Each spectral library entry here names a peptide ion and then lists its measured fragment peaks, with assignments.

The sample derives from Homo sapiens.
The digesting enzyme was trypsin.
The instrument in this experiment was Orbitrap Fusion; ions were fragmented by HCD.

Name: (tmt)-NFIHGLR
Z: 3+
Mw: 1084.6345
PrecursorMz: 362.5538
m_z: [110.071, 112.087, 115.087, 116.071, 120.081, 143.118, 158.092, 167.093, 171.113, 173.150, 173.463, 175.119, 176.160, 195.088, 230.170, 241.645, 271.176, 288.203, 290.161, 308.172, 310.187, 316.218, 325.198, 328.198, 343.210, 344.213, 345.224, 422.251, 447.247, 462.285, 463.287, 465.257, 482.283, 490.275, 491.281, 508.309, 571.394, 576.371, 595.367, 604.366]
int: [654, 24, 34, 32, 339, 95, 96, 24, 41, 18, 19, 275, 21, 130, 128, 163, 29, 39, 63, 46, 57, 142, 27, 50, 35, 999, 496, 25, 27, 23, 531, 73, 447, 26, 702, 19, 23, 68, 29, 109]
annotation: ["immonium H", "immonium R-NH3", null, null, "immonium F", "int GL-CO", "y1-NH3", "int HG-CO", "int GL", null, null, "y1", null, "int HG", "intact tag", "y4(2+)", "y2-NH3", "y2", null, "int IHG", null, "a1", null, "y3-NH3", null, "b1", "y3", null, null, null, "a2", "y4-NH3", "y4", null, "b2", null, null, "a3", "y5", "b3"]
Estimated probability: 99%

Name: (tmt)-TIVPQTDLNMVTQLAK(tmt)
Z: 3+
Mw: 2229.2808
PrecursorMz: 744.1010
m_z: [173.456, 175.119, 226.119, 230.113, 230.170, 272.172, 376.276, 424.183, 442.193, 444.302, 447.313, 483.777, 492.782, 543.370, 549.323, 560.397, 606.345, 624.877, 669.322, 671.428, 671.866, 688.456, 738.075, 738.411, 763.418, 763.921, 768.482, 789.504, 813.453, 869.532, 888.572, 962.522, 971.027, 981.013, 981.516, 984.556, 1019.614, 1097.644, 1211.685, 1342.726]
int: [114, 70, 59, 56, 108, 880, 360, 55, 199, 146, 655, 56, 110, 999, 60, 365, 54, 76, 145, 65, 315, 160, 89, 140, 152, 342, 190, 568, 144, 74, 176, 58, 238, 51, 337, 314, 51, 101, 135, 63]
annotation: [null, null, "int PQ", "int QT", "intact tag", null, "y1", null, "int PQTD", "b2", "y2", null, null, "b3", null, "y3", null, null, "int PQTDLN", "y4-NH3", null, "y4", null, null, null, null, "b5", "y5", null, "b6", "y6", null, null, null, null, "b7", "y7", "b8", "b9", "b10"]
Estimated probability: 99%

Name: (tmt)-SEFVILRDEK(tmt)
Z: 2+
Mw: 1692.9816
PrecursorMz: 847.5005
m_z: [110.071, 173.454, 173.464, 175.118, 230.170, 248.180, 376.275, 446.245, 505.317, 593.313, 595.344, 620.346, 624.879, 668.871, 675.333, 692.382, 769.938, 805.467, 817.482, 825.405, 825.743, 826.070, 826.417, 826.490, 838.493, 838.987, 1002.609, 1176.645, 1189.679, 1248.750, 1318.722, 1336.740, 1464.823, 1465.823, 1518.852, 1519.851, 1521.839, 1535.862, 1536.864, 1539.873]
int: [75, 402, 191, 64, 489, 190, 208, 131, 248, 102, 92, 90, 149, 141, 74, 136, 74, 114, 127, 91, 177, 177, 122, 111, 414, 999, 79, 104, 225, 122, 78, 93, 107, 139, 110, 133, 70, 429, 932, 465]
annotation: [null, null, null, null, "intact tag", null, "y1", "b2", "y2", "b3", "b8(2+)", "y3", "y8(2+)", null, null, "b4", null, "b5", null, null, null, null, null, null, "p-H2O(2+)", "p-NH3(2+)", "y6", null, "b8", "y8", "b9", null, null, null, null, null, null, null, null, null]
Estimated probability: 99%

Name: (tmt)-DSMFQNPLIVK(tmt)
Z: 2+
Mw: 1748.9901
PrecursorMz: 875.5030
m_z: [183.149, 211.144, 230.170, 324.228, 345.197, 376.276, 432.229, 473.718, 474.220, 475.344, 483.225, 509.237, 509.738, 531.250, 531.752, 538.323, 563.270, 569.288, 588.294, 588.429, 710.339, 732.352, 798.566, 838.398, 863.393, 864.396, 866.026, 866.992, 912.609, 921.417, 946.430, 947.432, 952.441, 964.440, 965.444, 1162.577, 1175.581, 1275.662, 1592.872, 1593.877]
int: [299, 348, 560, 208, 253, 837, 200, 318, 355, 683, 213, 302, 401, 235, 313, 205, 404, 271, 245, 325, 405, 231, 932, 571, 344, 348, 240, 514, 301, 245, 321, 344, 999, 616, 694, 344, 342, 294, 216, 231]
annotation: ["int PL-CO", "int PL", "intact tag", "int PLI", "b1", "y1", "b2", null, null, "y2", null, null, null, null, null, null, "b3", null, null, "y3", "b4", null, "y5", "b5", null, null, null, "p-NH3(2+)", "y6", null, null, null, "b6", null, null, "b8", null, "b9", null, null]
Estimated probability: 99%

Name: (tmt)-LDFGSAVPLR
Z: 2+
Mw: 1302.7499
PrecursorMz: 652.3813
m_z: [120.081, 173.458, 175.119, 212.104, 230.170, 248.181, 306.160, 315.259, 322.187, 343.254, 368.229, 376.276, 385.256, 430.248, 433.296, 458.281, 469.753, 505.984, 533.783, 539.341, 562.341, 569.301, 625.842, 636.391, 661.361, 674.370, 725.884, 743.395, 761.405, 790.453, 820.440, 846.485, 854.425, 919.509, 926.550, 961.513, 1110.532, 1145.636, 1146.633, 1148.641]
int: [312, 999, 707, 242, 865, 811, 194, 164, 566, 315, 434, 581, 212, 234, 258, 502, 349, 168, 340, 159, 252, 742, 449, 859, 484, 246, 484, 251, 380, 214, 636, 837, 179, 819, 210, 381, 430, 230, 816, 659]
annotation: ["immonium F", null, "y1", null, "intact tag", null, null, "a1", null, "b1", "y3-NH3", null, "y3", null, null, "b2", null, null, null, null, null, null, null, null, null, null, null, null, null, null, "b6", "y8", null, "b7", null, "y9", null, null, null, null]
Estimated probability: 99%